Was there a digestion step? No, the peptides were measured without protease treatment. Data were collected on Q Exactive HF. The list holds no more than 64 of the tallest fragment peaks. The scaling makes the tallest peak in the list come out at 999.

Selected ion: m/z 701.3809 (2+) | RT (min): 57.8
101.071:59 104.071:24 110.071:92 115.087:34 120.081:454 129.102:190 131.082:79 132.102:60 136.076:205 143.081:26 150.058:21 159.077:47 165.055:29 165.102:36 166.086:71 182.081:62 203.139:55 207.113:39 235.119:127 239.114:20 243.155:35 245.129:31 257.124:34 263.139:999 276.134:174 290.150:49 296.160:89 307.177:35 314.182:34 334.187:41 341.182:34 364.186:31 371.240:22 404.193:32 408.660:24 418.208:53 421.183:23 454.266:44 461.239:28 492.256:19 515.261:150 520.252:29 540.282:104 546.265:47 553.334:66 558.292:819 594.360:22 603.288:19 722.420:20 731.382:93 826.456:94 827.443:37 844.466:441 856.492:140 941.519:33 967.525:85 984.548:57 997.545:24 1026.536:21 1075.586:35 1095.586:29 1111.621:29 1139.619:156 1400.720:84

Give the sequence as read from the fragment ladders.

For the precursor at m/z 701.3809 in charge state 2+, the neutral mass is 1400.747 Da.

y ions, from the C-terminus, starting at water plus a proton (19.018):
y1 166.086: +147.068 = F
y2 263.139: +97.053 = P
y3 364.186: +101.047 = T
y4 461.239: +97.053 = P
y5 558.292: +97.053 = P
y ion 856.492: +298.200 = a gap, not read here
y ion 984.548: +128.056 = Q
Last y ion to whole peptide (MH+): 417.21 = a gap, not read here

Reading the b ions from the N-terminus, with a proton (1.007) as the start:
b2 143.081: +142.074 = a gap consistent with A + A
b3 290.150: +147.069 = F
b4 418.208: +128.058 = Q
b5 546.265: +128.057 = Q
b6 603.288: +57.023 = G
b7 731.382: +128.094 = K
b8 844.466: +113.084 = L/I
b9 941.519: +97.053 = P
b11 1139.619: +198.100 = a gap consistent with P + T
Last b -> MH+ - H2O (whole peptide): 244.12 = a gap consistent with F + P, or L/I + M

Putting the steps together: [142.074]FQQGKLPPTPF. This is not a full sequence. I and L are not distinguished.

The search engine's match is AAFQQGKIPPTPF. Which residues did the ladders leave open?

The gap of 142.074 is AA, calculated 142.074.
The peptide's calculated mass is 1400.745 Da.

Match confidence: 99%
Fragment matches:
- 101.071: Q immonium
- 115.087: a2
- 120.081: F immonium
- 143.081: b2
- 166.086: y1
- 245.129: y2-H2O
- 257.124: int. QQ
- 263.139: y2
- 276.134: int. FQ
- 290.150: b3
- 296.160: int. PPT
- 314.182: int. QGK
- 364.186: y3
- 404.193: int. FQQ
- 418.208: b4
- 461.239: y4
- 540.282: y5-H2O
- 546.265: b5
- 558.292: y5
- 603.288: b6
- 731.382: b7
- 826.456: b8-H2O
- 827.443: b8-NH3
- 844.466: b8
- 856.492: y8
- 941.519: b9
- 967.525: y9-NH3
- 984.548: y9
- 1095.586: y10-NH3
- 1111.621: a11
- 1139.619: b11